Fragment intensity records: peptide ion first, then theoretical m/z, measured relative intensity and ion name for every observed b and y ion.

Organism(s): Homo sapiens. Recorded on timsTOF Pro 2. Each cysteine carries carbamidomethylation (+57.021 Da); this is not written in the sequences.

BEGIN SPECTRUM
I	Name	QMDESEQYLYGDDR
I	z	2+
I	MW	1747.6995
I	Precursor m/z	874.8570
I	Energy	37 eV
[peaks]
1374.581 : 60 (y11); 1245.538 : 45 (y10); 1158.506 : 15 (y9); 1029.464 : 36 (y8); 1011.372 : 52 (b8); 901.405 : 50 (y7); 848.309 : 92 (b7); 738.342 : 100 (y6); 625.258 : 79 (y5); 591.208 : 84 (b5);
504.176 : 98 (b4); 462.194 : 47 (y4); 405.173 : 53 (y3); 375.133 : 12 (b3); 290.146 : 80 (y2)
END SPECTRUM

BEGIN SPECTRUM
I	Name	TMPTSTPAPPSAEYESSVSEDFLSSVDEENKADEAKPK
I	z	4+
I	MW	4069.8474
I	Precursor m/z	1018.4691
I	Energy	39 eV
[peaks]
1320.612 : 42 (y24²⁺); 1268.583 : 61 (b13); 1258.627 : 48 (y11); 1256.090 : 77 (y23²⁺); 1212.574 : 53 (y22²⁺); 1169.058 : 38 (y21²⁺); 1139.540 : 43 (b12); 1119.524 : 53 (y20²⁺); 1076.008 : 27 (y19²⁺); 1011.487 : 82 (y18²⁺);
1000.542 : 23 (y9); 953.973 : 41 (y17²⁺); 880.439 : 68 (y16²⁺); 823.897 : 65 (y15²⁺); 787.365 : 85 (b8); 780.381 : 68 (y14²⁺); 736.865 : 84 (y13²⁺); 716.328 : 81 (b7); 687.367 : 23 (y6); 619.276 : 54 (b6);
518.228 : 62 (b5); 443.298 : 51 (y4); 431.196 : 43 (b4); 286.674 : 100 (y5²⁺); 244.166 : 96 (y2)
END SPECTRUM

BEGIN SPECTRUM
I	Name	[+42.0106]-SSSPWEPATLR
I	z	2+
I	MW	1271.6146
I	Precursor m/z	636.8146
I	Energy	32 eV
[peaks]
1056.547 : 28 (y9); 969.515 : 76 (y8); 872.462 : 68 (y7); 716.289 : 25 (b6); 686.383 : 73 (y6); 587.246 : 33 (b5); 557.341 : 100 (y5); 401.167 : 54 (b4); 389.251 : 19 (y3); 304.114 : 59 (b3);
217.082 : 73 (b2)
END SPECTRUM

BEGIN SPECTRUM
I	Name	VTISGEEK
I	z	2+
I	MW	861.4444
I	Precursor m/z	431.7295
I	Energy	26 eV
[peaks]
763.383 : 79 (y7); 716.346 : 5 (b7); 662.336 : 92 (y6); 549.251 : 100 (y5); 462.219 : 18 (y4); 405.198 : 17 (y3); 401.239 : 8 (b4); 314.207 : 12 (b3); 276.155 : 14 (y2)
END SPECTRUM

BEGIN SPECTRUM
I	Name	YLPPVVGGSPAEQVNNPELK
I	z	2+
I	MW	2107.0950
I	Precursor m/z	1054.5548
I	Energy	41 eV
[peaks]
1622.817 : 10 (b16); 1508.774 : 29 (b15); 1439.713 : 48 (y14); 1394.731 : 20 (b14); 1238.638 : 41 (y11); 1167.604 : 42 (b12); 1038.562 : 10 (b11); 941.505 : 22 (y8); 870.472 : 45 (b9); 813.446 : 61 (y7);
726.419 : 80 (b7); 714.378 : 92 (y6); 669.397 : 57 (b6); 600.335 : 25 (y5); 570.329 : 75 (b5); 486.292 : 100 (y4); 471.260 : 70 (b4); 374.207 : 88 (b3); 277.155 : 74 (b2)
END SPECTRUM

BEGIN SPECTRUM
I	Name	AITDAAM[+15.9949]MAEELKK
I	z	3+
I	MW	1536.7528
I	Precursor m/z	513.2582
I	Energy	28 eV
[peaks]
1263.560 : 27 (b12); 1137.564 : 17 (y10); 1066.527 : 41 (y9); 995.490 : 17 (y8); 848.455 : 52 (y7); 717.414 : 70 (y6); 690.313 : 17 (b7); 677.323 : 53 (y12²⁺); 646.377 : 100 (y5); 569.286 : 36 (y10²⁺);
533.767 : 74 (y9²⁺); 517.334 : 39 (y4); 498.249 : 30 (y8²⁺)
END SPECTRUM